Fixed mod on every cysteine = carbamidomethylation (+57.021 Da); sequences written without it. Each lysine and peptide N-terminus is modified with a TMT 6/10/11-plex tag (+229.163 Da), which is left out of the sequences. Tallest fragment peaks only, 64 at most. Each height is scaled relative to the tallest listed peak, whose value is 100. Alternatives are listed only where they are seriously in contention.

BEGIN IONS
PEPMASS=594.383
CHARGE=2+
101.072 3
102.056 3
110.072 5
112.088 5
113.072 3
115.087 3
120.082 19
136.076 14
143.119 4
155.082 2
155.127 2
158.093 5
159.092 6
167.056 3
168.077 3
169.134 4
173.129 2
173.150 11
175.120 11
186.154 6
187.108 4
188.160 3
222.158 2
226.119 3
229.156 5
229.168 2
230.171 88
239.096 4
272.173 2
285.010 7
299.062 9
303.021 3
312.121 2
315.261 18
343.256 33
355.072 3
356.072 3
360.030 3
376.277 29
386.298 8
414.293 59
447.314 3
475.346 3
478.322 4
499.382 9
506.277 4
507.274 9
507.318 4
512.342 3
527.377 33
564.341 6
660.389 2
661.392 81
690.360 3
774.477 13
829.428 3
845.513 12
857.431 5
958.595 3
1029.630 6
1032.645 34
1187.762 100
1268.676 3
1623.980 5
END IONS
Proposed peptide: LALPGMK
Certainty: confident, 99%
Modified residues: only the fixed ones; Elemental formula: C49[13C]8H100N10[15N]2O12S; Calculated monoisotopic mass: 1186.7513 Da; Explained intensity: 65%; Bond coverage: 6 of 6; Source protein: D-beta-hydroxybutyrate dehydrogenase (hbdH1, Q9X6U2); Protein positions: 122-128; Stretches of unproven order: none
Matched peaks: 376.277 (y1), 507.318 (y2), 564.341 (y3), 661.392 (y4), 774.477 (y5), 845.513 (y6), 343.256 (b1), 414.293 (b2), 527.377 (b3), 315.261 (a1), 386.298 (a2), 499.382 (a3), 1187.762 (p), 155.082 (int PG), 230.171 (intact tag)

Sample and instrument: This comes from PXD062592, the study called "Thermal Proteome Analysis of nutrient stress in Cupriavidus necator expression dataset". Taxonomy: Cupriavidus necator H16. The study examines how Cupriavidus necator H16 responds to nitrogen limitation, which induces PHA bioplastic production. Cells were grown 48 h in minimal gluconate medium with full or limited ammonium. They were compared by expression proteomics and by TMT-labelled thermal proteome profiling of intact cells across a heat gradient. Cells lysed in urea or heated over a 30–100 °C gradient then lysed; tryptic digestion, TMT-10plex labelling for thermal profiling; nano-LC C18, 300 min gradient; Q Exactive positive mode, top-12 DDA HCD; MaxQuant search. Experimental condition: strain: H16; material: cells. Digestion was done with trypsin. The mass spectrometer was Q Exactive. Processing: isotope clusters collapsed and converted to charge 1; other peaks left as measured.